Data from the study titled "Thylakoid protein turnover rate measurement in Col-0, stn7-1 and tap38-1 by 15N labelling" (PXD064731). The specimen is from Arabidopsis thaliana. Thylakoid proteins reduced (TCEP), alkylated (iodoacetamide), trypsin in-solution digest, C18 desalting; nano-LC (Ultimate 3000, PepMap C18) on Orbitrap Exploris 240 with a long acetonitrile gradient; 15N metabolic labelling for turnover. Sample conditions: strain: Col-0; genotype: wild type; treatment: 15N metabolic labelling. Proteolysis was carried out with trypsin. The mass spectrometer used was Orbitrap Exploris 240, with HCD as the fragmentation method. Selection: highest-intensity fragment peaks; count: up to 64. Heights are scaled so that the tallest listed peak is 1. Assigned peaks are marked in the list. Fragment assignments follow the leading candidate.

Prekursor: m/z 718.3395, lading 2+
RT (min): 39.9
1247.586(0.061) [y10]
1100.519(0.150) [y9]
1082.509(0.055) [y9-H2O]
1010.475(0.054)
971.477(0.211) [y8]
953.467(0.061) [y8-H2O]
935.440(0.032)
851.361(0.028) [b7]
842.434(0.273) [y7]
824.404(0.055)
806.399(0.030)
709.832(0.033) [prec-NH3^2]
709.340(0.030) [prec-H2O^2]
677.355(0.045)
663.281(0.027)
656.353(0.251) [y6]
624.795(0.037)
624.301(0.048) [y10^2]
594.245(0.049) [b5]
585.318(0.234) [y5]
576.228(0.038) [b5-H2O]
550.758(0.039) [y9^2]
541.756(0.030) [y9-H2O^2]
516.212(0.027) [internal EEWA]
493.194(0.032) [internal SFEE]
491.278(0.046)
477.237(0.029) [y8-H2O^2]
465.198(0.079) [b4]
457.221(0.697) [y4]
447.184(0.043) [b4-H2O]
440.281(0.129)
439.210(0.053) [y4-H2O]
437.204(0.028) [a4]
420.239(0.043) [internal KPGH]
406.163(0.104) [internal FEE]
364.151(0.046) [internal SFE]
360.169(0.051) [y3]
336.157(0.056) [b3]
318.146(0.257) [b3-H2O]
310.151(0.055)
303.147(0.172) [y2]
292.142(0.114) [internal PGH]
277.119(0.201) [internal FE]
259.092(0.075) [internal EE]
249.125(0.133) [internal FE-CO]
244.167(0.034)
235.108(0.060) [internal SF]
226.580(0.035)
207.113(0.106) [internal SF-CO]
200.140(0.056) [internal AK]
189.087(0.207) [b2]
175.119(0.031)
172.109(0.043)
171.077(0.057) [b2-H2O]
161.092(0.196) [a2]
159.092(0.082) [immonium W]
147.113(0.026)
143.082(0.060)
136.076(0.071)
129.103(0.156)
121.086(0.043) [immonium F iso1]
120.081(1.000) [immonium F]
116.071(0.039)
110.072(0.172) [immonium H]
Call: TSFEEWAKPGHF
Chance of being right: 0.99
Monoisotopic mass: 1434.6568 Da
Error: +5.3 ppm
Intensity explained: 85%
Protein: Photosystem I P700 chlorophyll a apoprotein A1 (psaA, P56766)
Position in protein: 21-32
Taxon: Arabidopsis thaliana
Observed mass: 1434.664 Da
Termini: one end was not made by the enzyme